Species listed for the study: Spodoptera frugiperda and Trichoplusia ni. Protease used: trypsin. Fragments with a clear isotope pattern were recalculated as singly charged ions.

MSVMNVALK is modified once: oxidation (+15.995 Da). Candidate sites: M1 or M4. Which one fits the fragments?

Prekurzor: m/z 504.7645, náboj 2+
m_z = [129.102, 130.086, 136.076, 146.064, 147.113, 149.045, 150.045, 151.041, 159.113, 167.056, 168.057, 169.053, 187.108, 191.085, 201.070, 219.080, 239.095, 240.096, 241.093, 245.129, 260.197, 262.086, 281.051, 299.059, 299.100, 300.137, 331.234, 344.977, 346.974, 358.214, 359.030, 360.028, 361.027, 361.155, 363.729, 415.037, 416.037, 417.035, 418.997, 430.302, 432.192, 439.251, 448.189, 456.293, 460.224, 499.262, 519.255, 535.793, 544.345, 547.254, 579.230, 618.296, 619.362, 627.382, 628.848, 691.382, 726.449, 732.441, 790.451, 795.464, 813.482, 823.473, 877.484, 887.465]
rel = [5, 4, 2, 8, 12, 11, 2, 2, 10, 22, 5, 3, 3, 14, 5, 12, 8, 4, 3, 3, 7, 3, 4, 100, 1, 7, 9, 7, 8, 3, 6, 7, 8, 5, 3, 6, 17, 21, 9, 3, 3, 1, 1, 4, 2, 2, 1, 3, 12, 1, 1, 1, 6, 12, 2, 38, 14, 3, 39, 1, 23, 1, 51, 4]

Take y6 at 691.382, y7 at 790.451 and y8 at 877.484: this evidence fits M4 and not M1. The site is M4, that is, MSVM[+15.9949]NVALK.

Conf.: 99%
Matched peaks: 877.484 y8, 790.451 y7, 691.382 y6, 813.482 y8-CH4SO, 726.449 y7-CH4SO, 191.085 a2, 544.345 y5, 219.080 b2, 627.382 y6-CH4SO, 147.113 y1, 331.234 y3, 260.197 y2, 300.137 b3-H2O, 129.102 y1-H2O, 361.155 internal-VM[+15.9949]N, 201.070 b2-H2O, 130.086 y1-NH3, 432.192 internal-M[+15.9949]NVA, 430.302 y4, 460.224 internal-VM[+15.9949]NV, 579.230 b5, 448.189 internal-SVM[+15.9949]N